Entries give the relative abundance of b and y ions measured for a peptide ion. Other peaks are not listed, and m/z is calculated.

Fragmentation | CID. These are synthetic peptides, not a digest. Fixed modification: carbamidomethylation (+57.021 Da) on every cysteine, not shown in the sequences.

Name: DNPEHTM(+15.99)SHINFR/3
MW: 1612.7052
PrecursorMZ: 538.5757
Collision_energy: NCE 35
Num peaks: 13
230.077 46 b2
387.206 23 y6^2
436.230 46 y3
456.173 151 b4
460.724 46 y7^2
511.248 232 y8^2
533.206 93 b9^2
549.314 46 y4
579.777 244 y9^2
644.299 70 y10^2
692.825 999 y11^2
694.279 35 b6
773.405 12 y6

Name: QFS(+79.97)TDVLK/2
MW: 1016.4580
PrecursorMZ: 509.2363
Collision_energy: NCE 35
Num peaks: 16
147.113 60 y1
260.197 250 y2
276.134 40 b2
288.174 40 y5^2
359.265 100 y3
371.673 40 y6^2
443.133 999 b3
445.207 160 y7^2
474.292 160 y4
544.180 60 b4
575.340 100 y5
659.207 60 b5
742.338 220 y6
758.276 30 b6
871.360 30 b7
889.407 20 y7

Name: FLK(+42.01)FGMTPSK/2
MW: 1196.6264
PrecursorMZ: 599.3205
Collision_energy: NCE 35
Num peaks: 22
234.145 30 y2
261.160 110 b2
318.181 20 b5^2
331.198 290 y3
383.701 100 b6^2
431.265 799 b3
432.245 280 y4
434.225 10 b7^2
469.244 500 y8^2
482.752 20 b8^2
525.786 110 y9^2
526.268 50 b9^2
563.286 130 y5
578.334 160 b4
620.307 450 y6
635.355 30 b5
766.396 160 b6
767.376 999 y7
867.443 170 b7
937.481 549 y8
1050.565 40 y9
1051.528 40 b9

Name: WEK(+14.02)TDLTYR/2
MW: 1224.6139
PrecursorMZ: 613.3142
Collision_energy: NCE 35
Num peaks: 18
175.119 20 y1
316.129 40 b2
338.182 40 y2
439.230 70 y3
455.753 999 y7^2
458.240 20 b3
520.275 240 y8^2
526.258 70 b8^2
552.314 869 y4
559.287 60 b4
667.341 180 y5
674.314 569 b5
768.389 529 y6
787.398 60 b6
888.446 60 b7
910.499 290 y7
1039.542 50 y8
1051.510 90 b8

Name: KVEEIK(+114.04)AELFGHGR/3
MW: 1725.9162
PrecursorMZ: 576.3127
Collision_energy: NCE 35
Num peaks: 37
175.119 60 y1
185.103 50 y3^2
213.614 60 y4^2
228.171 100 b2
232.140 90 y2
243.632 360 b4^2
287.148 110 y5^2
300.174 20 b5^2
343.690 110 y6^2
357.213 490 b3
369.199 170 y3
408.212 80 y7^2
421.243 60 b6^2
426.221 839 y4
443.730 300 y8^2
456.761 80 b7^2
486.256 160 b4
521.282 180 b8^2
564.799 919 y9^2
573.289 60 y5
599.340 490 b5
621.341 90 y10^2
651.359 80 b10^2
679.869 50 b11^2
685.862 999 y11^2
686.373 579 y6
748.399 100 b12^2
750.384 829 y12^2
776.910 120 b13^2
799.918 759 y13^2
815.416 250 y7
841.478 130 b6
886.453 160 y8
912.515 60 b7
1041.557 80 b8
1128.591 10 y9
1154.642 20 b9

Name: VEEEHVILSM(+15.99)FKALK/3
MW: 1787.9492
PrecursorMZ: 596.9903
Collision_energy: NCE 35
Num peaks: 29
229.118 80 b2
331.234 20 y3
358.161 20 b3
418.711 20 b7^2
420.736 40 y7^2
459.329 10 y4
475.253 10 b8^2
477.278 40 y8^2
487.203 20 b4
518.769 20 b9^2
533.820 50 y9^2
583.354 70 y10^2
606.397 30 y5
624.262 20 b5
651.884 80 y11^2
665.821 10 b11^2
716.405 120 y12^2
723.331 40 b6
729.869 20 b12^2
753.433 50 y6
765.387 90 b13^2
780.926 999 y13^2
821.929 60 b14^2
836.415 140 b7
840.465 60 y7
845.448 380 y14^2
949.499 40 b8
953.549 40 y8
1066.633 20 y9